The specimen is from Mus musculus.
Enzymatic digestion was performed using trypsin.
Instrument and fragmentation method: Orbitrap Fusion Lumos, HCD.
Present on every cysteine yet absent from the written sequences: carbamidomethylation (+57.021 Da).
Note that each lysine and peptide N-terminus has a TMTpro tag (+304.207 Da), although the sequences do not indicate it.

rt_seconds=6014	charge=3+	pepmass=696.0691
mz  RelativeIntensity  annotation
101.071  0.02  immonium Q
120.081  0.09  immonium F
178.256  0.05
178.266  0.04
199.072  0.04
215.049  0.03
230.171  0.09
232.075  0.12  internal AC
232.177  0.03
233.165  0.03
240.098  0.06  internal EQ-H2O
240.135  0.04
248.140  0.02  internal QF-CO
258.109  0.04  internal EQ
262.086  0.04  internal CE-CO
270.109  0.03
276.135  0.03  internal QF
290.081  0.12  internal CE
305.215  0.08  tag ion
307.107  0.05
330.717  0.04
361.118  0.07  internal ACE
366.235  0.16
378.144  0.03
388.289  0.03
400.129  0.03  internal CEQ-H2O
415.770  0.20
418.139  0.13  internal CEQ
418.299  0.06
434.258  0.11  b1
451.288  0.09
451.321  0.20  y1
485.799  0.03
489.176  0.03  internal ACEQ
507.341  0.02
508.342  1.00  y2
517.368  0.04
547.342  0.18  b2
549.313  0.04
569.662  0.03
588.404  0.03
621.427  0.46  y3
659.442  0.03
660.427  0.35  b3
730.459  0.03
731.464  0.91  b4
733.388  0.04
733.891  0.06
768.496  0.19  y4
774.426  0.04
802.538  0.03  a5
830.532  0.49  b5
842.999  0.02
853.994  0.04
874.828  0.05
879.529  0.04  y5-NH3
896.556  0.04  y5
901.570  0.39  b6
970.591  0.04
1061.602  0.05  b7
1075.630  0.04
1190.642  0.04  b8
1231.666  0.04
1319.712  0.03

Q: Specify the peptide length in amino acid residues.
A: The peptide is 13 residues long.

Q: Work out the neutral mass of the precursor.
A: 2085.185 Da, which is the difference m/z − 1.00728 multiplied by 3.

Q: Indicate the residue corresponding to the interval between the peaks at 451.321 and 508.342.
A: Between the peaks lies a gap of 57.021, matching glycine (G), for which the residue mass is 57.021.

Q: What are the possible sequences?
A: ELLAVACEQFLGK
Conf.: very high
Close rivals: none

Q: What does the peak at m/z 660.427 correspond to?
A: m/z 660.427 = b3; the first 3 residues (ELL), charge 1+.